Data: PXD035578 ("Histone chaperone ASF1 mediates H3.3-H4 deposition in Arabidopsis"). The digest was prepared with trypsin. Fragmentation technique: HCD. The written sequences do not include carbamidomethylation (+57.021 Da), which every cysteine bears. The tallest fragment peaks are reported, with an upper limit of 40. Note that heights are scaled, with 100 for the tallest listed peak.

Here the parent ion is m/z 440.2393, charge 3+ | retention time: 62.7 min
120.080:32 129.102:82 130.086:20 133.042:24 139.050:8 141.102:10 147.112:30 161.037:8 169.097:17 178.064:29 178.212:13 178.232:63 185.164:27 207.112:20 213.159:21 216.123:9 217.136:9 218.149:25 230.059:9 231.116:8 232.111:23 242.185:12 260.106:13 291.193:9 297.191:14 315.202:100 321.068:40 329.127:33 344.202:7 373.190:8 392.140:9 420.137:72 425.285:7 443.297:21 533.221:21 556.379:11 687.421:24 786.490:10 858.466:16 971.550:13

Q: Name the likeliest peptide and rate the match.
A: CCVLVMLKPAK
Estimated confidence: 99%

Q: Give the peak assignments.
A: 129.102 [y1-H2O], 130.086 [y1-NH3], 133.042 [a1], 141.102 [internal PA-CO], 147.112 [y1], 169.097 [internal PA], 185.164 [internal VL-CO], 213.159 [internal VL], 218.149 [y2], 231.116 [internal VM], 232.111 [internal CV-CO], 242.185 [internal LK], 260.106 [internal CV], 297.191 [y3-H2O], 315.202 [y3], 321.068 [b2], 344.202 [internal LVM], 373.190 [internal CVL], 392.140 [a3], 420.137 [b3], 425.285 [y4-H2O], 443.297 [y4], 533.221 [b4], 556.379 [y5], 687.421 [y6], 786.490 [y7]

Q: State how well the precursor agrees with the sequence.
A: The calculated m/z comes out at 440.2396, for an error of -0.8 ppm.

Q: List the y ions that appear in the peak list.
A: y1, y2, y3, y4, y5, y6 and y7.